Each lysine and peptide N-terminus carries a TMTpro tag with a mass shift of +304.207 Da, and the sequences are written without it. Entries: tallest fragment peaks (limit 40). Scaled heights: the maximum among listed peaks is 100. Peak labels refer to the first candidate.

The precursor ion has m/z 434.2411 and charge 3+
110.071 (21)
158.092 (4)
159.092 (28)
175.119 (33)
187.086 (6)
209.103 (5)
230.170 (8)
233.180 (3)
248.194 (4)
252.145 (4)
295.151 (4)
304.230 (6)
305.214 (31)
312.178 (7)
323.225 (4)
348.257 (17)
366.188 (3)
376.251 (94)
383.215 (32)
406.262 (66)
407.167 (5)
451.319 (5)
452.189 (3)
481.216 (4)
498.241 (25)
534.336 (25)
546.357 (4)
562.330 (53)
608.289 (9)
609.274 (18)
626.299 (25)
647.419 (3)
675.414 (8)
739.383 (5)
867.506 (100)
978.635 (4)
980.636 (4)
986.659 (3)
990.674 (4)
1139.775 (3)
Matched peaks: 175.119: y1, 312.178: y2, 383.215: y3, 498.241: y4, 626.299: y5, 739.383: y6, 376.251: b1, 562.330: b2, 675.414: b3, 158.092: y1-NH3, 295.151: y2-NH3, 366.188: y3-NH3, 481.216: y4-NH3, 608.289: y5-H2O, 609.274: y5-NH3, 348.257: a1, 534.336: a2, 647.419: a3, 209.103: internal-AH, 452.189: internal-QDAH, 110.071: H immonium, 159.092: W immonium, 305.214: whole tag
Match: AWLQDAHR 99%
Modifications: only the fixed ones
Chemical formula: C52[13C]7H90N16[15N]2O15
Error: +0.5 ppm
Matched intensity: 66%
Backbone bonds with an ion: 7 of 7
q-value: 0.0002
Stretches of unproven order: none

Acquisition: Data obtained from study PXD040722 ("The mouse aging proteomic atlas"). The sample was prepared from Mus musculus. Conditions of this sample: strain: C57BL/6J; genotype: wild type; mixed in run: ages 6, 15, 24 and 30 months. Protease: trypsin. Acquisition instrument: Orbitrap Fusion Lumos.